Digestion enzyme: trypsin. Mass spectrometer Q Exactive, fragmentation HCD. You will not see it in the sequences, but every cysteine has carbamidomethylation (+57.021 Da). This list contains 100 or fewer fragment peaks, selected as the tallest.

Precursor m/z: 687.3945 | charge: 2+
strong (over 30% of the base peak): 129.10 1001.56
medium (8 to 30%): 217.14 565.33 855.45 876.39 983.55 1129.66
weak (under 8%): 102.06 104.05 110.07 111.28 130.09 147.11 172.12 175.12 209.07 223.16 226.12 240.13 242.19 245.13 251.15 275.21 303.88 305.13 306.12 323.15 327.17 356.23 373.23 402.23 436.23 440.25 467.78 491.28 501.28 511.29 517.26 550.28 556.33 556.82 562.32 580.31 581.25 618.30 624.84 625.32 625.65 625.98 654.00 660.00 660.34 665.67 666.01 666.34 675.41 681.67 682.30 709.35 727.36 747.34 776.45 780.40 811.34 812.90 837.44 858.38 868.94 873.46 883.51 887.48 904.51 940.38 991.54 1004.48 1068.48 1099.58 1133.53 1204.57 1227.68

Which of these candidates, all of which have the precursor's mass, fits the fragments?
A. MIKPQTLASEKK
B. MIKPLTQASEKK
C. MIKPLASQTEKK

MIKPQTLASEKK, option A. The b and y ion matches total 16 for A, 14 for B and 11 for C.

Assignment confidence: 99%
Annotated peaks:
147.11: y1
275.21: y2
491.28: y4
562.32: y5
675.41: y6
776.45: y7
904.51: y8
1001.56: y9
501.28: y9 2+
1129.66: y10
565.33: y10 2+
245.13: b2
373.23: b3
883.51: b8
1099.58: b10
1227.68: b11
129.10: y1-H2O
130.09: y1-NH3
887.48: y8-NH3
983.55: y9-H2O
556.33: y10-H2O 2+
556.82: y10-NH3 2+
217.14: a2
226.12: internal PQ
242.19: internal IK
327.17: internal PQT
440.25: internal PQTL
511.29: internal PQTLA
102.06: Imm-E
104.05: Imm-M